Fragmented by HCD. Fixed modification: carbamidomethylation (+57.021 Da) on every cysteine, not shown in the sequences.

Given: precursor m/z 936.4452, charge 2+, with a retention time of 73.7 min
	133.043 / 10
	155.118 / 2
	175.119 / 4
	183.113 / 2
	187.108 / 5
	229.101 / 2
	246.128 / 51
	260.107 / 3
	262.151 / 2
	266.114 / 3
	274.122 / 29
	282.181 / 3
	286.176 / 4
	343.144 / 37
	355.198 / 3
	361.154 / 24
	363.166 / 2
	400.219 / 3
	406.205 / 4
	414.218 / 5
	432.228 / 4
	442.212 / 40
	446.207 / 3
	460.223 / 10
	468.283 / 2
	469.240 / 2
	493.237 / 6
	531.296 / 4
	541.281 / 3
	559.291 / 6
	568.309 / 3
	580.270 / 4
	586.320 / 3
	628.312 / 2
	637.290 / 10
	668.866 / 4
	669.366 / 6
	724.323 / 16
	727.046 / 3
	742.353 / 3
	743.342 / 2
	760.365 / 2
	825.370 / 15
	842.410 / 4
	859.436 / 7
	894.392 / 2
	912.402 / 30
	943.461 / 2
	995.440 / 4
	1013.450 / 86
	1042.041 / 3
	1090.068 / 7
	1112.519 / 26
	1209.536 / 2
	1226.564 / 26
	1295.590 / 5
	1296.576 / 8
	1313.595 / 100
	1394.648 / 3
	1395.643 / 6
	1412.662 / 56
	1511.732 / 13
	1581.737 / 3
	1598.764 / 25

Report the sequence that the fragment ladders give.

Neutral mass 1870.876 Da (precursor m/z 936.4452, 2+).

y series | from C-terminus | start H2O + H+ (19.018):
y1 175.119: +156.101 = R
y2 262.151: +87.032 = S
y4 406.205: +144.054 = a mass that would fit G + S
y5 493.237: +87.032 = S
y6 580.270: +87.033 = S
y7 637.290: +57.020 = G
y8 724.323: +87.033 = S
y9 825.370: +101.047 = T
y10 912.402: +87.032 = S
y11 1013.450: +101.048 = T
y12 1112.519: +99.069 = V
y13 1226.564: +114.045 = N
y14 1313.595: +87.031 = S
y15 1412.662: +99.067 = V
y16 1511.732: +99.070 = V
y17 1598.764: +87.032 = S
From the end of the y ladder to the whole peptide (MH+): 273.12 = a mass that would fit C(+57.02) + L/I, or S + W

b ions read from the N-terminal end; the starting point is a proton (1.007):
b2 274.122: +273.115 = a mass that would fit C(+57.02) + L/I, or S + W
b3 361.154: +87.032 = S
b4 460.223: +99.069 = V
b5 559.291: +99.068 = V
b7 760.365: +201.074 = a mass that would fit N + S
b8 859.436: +99.071 = V

Putting the steps together: <273.115>SVVSNVTSTSGSS<144.054>SR. This is not a full sequence.

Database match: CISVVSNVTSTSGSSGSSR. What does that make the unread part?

273.115 Da is C[+57.0215]I, whose residues add up to 273.115.
144.054 Da is GS, whose residues add up to 144.053.
The whole peptide comes to 1870.869 Da, against 1870.876 measured.

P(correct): 99%
Matched peaks:
  175.119 y1
  262.151 y2
  406.205 y4
  493.237 y5
  580.270 y6
  637.290 y7
  724.323 y8
  825.370 y9
  912.402 y10
  1013.450 y11
  1112.519 y12
  1226.564 y13
  1313.595 y14
  1412.662 y15
  1511.732 y16
  1598.764 y17
  274.122 b2
  361.154 b3
  460.223 b4
  559.291 b5
  760.365 b7
  859.436 b8
  894.392 y10-H2O
  995.440 y11-H2O
  1209.536 y13-NH3
  1295.590 y14-H2O
  1296.576 y14-NH3
  1394.648 y15-H2O
  1395.643 y15-NH3
  1581.737 y17-NH3
  343.144 b3-H2O
  442.212 b4-H2O
  541.281 b5-H2O
  628.312 b6-H2O
  742.353 b7-H2O
  743.342 b7-NH3
  842.410 b8-NH3
  943.461 b9-NH3
  133.043 a1
  246.128 a2
  432.228 a4
  531.296 a5
  187.108 internal SV
  286.176 internal SVV
  400.219 internal VVSN